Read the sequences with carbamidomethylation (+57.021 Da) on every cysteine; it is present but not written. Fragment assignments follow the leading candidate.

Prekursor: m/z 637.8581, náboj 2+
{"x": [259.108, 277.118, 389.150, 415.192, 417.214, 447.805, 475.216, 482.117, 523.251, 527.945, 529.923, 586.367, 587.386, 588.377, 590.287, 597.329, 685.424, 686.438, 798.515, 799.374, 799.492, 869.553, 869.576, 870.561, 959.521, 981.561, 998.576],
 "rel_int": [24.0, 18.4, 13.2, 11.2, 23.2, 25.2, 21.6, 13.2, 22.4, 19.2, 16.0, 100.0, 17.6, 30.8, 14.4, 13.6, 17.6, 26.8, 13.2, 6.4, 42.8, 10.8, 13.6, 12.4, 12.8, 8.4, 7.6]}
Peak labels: {"y5": 586.367, "y6": 685.424, "y7": 798.515, "y8": 869.553, "b2": 277.118, "b5": 590.287, "y9-NH3": 981.561, "b2-H2O": 259.108}
Peptide matches:
* EFEALVANLLR: 99%
Cleavages seen: 5 of 10; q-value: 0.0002; From protein: 2-dehydro-3-deoxyphosphooctonate aldolase (kdsA, B8H5A9); Measured neutral mass: 1273.702 Da; Residues whose order the peaks leave open: E1-F2, A7-R11

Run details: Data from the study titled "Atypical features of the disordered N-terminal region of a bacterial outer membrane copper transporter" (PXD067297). The sample is from Caulobacter vibrioides NA1000. Sample conditions: strain: NA1000; medium: PYE. Protease used: trypsin. Analysis was carried out on timsTOF Pro.